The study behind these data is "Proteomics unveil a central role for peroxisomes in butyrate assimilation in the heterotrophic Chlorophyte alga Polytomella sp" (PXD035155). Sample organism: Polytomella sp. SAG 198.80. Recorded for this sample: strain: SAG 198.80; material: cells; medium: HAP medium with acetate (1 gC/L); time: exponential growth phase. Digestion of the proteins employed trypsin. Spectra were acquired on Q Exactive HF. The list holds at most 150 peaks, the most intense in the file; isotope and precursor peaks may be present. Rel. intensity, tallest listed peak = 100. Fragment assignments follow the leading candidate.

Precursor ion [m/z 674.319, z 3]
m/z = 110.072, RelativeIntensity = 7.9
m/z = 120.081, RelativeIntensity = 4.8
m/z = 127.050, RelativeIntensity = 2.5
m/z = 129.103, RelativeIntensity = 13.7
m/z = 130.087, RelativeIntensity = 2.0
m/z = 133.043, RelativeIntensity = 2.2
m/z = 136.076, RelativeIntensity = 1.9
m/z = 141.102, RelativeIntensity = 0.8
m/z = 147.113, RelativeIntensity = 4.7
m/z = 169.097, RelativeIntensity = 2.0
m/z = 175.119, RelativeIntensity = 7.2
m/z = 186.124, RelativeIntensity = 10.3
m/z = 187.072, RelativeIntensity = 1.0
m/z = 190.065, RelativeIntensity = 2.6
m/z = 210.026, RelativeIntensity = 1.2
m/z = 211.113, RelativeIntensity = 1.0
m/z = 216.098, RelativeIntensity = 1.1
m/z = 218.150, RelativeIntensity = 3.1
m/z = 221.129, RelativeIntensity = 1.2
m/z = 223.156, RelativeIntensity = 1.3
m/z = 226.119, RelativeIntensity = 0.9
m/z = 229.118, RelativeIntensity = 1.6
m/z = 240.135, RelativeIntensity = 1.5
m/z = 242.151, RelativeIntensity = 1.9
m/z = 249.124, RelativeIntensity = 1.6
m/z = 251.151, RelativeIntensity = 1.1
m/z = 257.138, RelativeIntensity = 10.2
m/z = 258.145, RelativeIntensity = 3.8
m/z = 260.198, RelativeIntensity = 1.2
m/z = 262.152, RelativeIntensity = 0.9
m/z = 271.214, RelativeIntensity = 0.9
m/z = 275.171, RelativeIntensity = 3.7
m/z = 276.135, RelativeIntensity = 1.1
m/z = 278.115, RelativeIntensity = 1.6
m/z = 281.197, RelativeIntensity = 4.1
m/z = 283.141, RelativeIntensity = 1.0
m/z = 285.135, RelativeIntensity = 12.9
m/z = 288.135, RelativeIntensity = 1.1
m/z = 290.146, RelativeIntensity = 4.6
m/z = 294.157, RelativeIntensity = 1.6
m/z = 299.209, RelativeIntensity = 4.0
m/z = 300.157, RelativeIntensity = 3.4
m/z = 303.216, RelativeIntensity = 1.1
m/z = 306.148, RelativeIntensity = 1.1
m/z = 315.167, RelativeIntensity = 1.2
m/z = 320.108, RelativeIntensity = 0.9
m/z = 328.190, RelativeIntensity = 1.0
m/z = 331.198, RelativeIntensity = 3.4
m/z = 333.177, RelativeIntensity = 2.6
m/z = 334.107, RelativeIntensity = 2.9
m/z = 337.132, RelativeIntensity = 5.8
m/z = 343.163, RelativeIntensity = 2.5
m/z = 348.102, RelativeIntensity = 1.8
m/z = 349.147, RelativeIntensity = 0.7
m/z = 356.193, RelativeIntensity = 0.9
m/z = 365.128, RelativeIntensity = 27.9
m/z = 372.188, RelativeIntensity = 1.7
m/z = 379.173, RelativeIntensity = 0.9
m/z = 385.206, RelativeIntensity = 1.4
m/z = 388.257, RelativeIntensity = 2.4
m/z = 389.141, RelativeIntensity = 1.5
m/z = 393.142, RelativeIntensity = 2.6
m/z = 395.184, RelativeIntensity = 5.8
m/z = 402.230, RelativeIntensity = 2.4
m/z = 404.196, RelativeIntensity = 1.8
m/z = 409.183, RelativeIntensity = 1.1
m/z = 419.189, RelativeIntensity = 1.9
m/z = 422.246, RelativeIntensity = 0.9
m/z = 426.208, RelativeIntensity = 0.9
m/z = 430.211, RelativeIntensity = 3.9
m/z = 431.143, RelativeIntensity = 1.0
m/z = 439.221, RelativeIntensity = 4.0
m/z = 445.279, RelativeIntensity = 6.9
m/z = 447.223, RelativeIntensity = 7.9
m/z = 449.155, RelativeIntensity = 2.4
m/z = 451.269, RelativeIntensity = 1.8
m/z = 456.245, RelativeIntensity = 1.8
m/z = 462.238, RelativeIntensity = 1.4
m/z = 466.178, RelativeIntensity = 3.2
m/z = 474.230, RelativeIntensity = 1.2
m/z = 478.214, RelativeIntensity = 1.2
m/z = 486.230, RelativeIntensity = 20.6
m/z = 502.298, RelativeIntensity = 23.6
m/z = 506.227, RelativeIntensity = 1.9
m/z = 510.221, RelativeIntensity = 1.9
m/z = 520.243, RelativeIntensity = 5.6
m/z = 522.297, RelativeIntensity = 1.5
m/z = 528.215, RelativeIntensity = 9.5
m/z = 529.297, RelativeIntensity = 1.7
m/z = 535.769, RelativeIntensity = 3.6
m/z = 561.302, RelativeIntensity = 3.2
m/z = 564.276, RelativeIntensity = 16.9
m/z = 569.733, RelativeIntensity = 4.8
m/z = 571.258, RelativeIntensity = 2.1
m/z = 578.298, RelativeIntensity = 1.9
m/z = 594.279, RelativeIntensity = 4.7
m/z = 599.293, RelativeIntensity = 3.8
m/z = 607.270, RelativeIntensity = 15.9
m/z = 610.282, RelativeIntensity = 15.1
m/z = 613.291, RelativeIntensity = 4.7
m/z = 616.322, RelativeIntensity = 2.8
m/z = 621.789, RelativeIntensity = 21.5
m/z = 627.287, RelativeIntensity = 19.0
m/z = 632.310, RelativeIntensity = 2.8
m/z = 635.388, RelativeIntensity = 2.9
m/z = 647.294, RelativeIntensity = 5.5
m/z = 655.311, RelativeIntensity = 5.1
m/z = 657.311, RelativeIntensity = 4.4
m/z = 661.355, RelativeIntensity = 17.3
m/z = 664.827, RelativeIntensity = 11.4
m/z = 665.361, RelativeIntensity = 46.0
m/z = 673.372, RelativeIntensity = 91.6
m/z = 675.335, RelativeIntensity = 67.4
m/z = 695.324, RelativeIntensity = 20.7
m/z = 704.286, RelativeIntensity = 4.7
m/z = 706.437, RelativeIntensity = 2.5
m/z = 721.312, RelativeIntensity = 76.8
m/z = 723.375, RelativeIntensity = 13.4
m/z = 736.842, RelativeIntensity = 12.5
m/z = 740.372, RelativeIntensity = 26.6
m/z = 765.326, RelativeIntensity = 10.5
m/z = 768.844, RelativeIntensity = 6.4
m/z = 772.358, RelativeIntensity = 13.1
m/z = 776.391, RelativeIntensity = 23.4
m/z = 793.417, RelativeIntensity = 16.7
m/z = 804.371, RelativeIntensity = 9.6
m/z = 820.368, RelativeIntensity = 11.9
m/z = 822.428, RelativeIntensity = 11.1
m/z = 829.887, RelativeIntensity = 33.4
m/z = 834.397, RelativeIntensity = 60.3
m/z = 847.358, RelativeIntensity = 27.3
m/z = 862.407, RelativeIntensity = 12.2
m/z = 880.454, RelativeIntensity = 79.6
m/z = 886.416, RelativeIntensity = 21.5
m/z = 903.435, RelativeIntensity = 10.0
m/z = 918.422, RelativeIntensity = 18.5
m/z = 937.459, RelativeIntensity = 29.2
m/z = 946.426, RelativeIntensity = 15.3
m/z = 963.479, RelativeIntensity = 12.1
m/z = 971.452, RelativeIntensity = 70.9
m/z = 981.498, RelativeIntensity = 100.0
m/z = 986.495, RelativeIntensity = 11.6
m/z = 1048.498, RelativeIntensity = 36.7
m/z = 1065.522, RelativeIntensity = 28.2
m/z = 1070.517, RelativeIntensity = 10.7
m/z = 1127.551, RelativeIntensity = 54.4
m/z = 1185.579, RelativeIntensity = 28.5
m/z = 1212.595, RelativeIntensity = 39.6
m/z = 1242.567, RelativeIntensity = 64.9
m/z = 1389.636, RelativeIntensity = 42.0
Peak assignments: 110.072 imm(H) | 120.081 imm(F) | 141.102 b_3-H2O++ | 169.097 b_2-NH3 | 175.119 y_1 | 186.124 b_2 | 271.214 a_3 | 281.197 b_3-H2O | 290.146 y_2 | 294.157 GVH internal | 299.209 b_3 | 300.157 IDA internal | 315.167 INS internal | 334.107 DAM(ox) internal | 409.183 y_7-NH3++ | 419.189 y_3 | 486.230 y_8++ | 520.243 y_4 | 535.769 y_9++ | 564.276 y_10++ | 594.279 b_11++ | 607.270 y_5 | 621.789 y_11++ | 632.310 b_6 | 655.311 y_17+++ | 695.324 y_12++ | 704.286 y_6-NH3 | 721.312 y_6 | 736.842 y_13-CH4SO++ | 768.844 y_13++ | 772.358 y_14-CH4SO++ | 804.371 y_14++ | 834.397 y_7 | 886.416 y_16-CH4SO++ | 918.422 y_16++ | 971.452 y_8 | 986.495 b_10-CH4SO | 1070.517 y_9 | 1127.551 y_10 | 1242.567 y_11 | 1389.636 y_12
Peptide: GKIDAM(ox)FN(deam)GVHINSTEDR
Chance of being right: 99%
Not ruled out: n/a
Modifications: oxidation on M6 and deamidation on N8 | Molecular formula: C84H133N25O31S | Theoretical neutral mass: 2019.9320 Da | Neutral mass: 2019.935 Da | Stretches of unproven order: none